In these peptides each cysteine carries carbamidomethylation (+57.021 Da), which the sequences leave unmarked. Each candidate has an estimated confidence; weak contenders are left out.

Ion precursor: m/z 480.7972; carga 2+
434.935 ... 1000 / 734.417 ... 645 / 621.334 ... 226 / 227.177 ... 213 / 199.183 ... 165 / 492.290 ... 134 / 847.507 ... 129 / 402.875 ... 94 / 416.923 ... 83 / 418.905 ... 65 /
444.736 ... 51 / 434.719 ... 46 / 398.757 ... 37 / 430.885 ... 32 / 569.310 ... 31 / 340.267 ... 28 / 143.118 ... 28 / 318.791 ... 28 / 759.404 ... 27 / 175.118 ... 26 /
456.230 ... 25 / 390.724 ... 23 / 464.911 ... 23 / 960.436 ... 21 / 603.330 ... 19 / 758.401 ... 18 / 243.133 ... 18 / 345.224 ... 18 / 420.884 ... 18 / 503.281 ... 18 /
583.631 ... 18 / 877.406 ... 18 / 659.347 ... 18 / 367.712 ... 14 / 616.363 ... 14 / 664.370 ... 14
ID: LLLEFGLR [firm]
PTMs: none; Chemical formula: C46H77N11O11; Theoretical neutral mass: 959.5804 Da; Bonds covered: 6 of 7; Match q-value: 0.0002; Precursor neutral mass: 959.580 Da; Order not fixed by the main ion series: G6-L7
Fragment assignments: {"175.118": "y1", "345.224": "y3", "492.290": "y4", "621.334": "y5", "734.417": "y6", "367.712": "y6 2+", "847.507": "y7", "227.177": "b2", "616.363": "b5", "603.330": "y5-H2O", "199.183": "a2", "243.133": "int(LE)"}

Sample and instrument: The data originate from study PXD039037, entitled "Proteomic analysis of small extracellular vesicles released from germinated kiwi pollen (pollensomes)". In terms of species, the sample is from Actinidia chinensis. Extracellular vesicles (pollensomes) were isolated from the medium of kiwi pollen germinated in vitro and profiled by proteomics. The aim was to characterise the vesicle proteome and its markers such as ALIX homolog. Sample details: material: extracellular vesicles from pollen; treatment: germinated pollen; medium: germination medium (10% sucrose, boric acid, calcium nitrate). Digestion was done with trypsin. Instrument of acquisition: TripleTOF 6600.